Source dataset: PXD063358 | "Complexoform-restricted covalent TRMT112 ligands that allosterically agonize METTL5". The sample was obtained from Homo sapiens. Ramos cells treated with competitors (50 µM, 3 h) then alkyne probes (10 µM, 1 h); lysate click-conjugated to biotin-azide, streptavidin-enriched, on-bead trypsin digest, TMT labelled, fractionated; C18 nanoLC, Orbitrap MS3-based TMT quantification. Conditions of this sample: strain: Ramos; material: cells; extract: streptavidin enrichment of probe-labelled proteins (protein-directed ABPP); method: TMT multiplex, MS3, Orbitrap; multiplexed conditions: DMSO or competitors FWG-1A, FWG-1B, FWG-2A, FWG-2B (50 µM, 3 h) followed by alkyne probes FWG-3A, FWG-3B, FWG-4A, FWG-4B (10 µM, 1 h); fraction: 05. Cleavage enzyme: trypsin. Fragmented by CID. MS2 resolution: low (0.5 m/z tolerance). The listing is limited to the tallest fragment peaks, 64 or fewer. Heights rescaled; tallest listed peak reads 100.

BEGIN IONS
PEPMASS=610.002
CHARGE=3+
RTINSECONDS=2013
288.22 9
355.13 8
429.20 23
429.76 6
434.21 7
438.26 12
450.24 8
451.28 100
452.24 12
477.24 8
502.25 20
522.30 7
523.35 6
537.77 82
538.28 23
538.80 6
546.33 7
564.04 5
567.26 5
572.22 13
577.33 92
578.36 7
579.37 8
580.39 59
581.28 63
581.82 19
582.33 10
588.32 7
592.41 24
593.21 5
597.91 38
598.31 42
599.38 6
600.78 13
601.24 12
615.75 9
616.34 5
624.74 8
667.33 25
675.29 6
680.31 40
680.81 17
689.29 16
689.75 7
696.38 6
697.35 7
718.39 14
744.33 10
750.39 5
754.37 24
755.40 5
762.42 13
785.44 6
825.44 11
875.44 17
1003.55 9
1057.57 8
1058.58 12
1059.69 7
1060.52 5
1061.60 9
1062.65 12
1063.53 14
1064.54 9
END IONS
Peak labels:
mz,ion
451.28,y1
580.39,y2
667.33,y3
754.37,y4
825.44,y5
577.33,y8++
675.29,b4
762.42,b5
875.44,b6
438.26,b6++
1003.55,b7
502.25,b7++
537.77,b8++
581.28,b9++
624.74,b10++
689.29,b11++
434.21,y1-NH3
744.33,b5-H2O
429.20,b6-H2O++
572.22,b9-H2O++
615.75,b10-H2O++
680.31,b11-H2O++
546.33,a3
452.24,y1 isotope
755.40,y4 isotope
Call: (tmtpro)-GDPTSLQASSEK(tmtpro) [firm]
Chemical formula: C65[13C]14H132N16[15N]4O28 | Intensity explained: 62% | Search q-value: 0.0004 | Measured neutral mass: 1826.984 Da